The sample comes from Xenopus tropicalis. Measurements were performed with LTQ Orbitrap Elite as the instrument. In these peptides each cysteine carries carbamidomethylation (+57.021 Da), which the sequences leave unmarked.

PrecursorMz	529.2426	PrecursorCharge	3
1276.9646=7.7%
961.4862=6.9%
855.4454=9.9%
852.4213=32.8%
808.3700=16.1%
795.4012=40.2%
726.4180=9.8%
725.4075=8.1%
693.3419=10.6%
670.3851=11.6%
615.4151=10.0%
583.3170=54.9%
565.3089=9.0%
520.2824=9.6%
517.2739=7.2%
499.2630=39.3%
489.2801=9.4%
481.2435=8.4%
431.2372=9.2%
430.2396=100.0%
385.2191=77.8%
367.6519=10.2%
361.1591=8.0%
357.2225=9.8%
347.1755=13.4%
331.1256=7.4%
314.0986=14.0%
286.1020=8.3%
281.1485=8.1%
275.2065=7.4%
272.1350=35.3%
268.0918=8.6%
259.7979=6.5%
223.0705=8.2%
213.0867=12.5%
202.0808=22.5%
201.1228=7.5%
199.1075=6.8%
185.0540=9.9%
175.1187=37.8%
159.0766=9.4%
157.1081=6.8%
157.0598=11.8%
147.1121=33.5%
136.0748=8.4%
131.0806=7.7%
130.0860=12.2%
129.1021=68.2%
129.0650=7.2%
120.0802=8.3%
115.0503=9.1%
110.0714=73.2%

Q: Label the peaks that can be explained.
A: 175.1187 [y1], 430.2396 [y4], 367.6519 [y6(2+)], 272.1350 [b2], 385.2191 [b3], 583.3170 [b5], 795.4012 [b7], 852.4213 [b8], 157.1081 [y1-18], 499.2630 [y5-98], 693.3419 [y7-98], 347.1755 [y7-98(2+)], 808.3700 [y8-98], 565.3089 [b5-18], 357.2225 [a3], 131.0806 [int. AS-28], 159.0766 [int. AS], 199.1075 [int. PT], 213.0867 [int. PD], 110.0714 [H immonium], 431.2372 [y4 isotope]

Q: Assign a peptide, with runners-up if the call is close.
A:
1) RDIPTPDGHS(ph)PASR: 99%

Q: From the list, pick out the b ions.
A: b2, b3, b5, b7 and b8.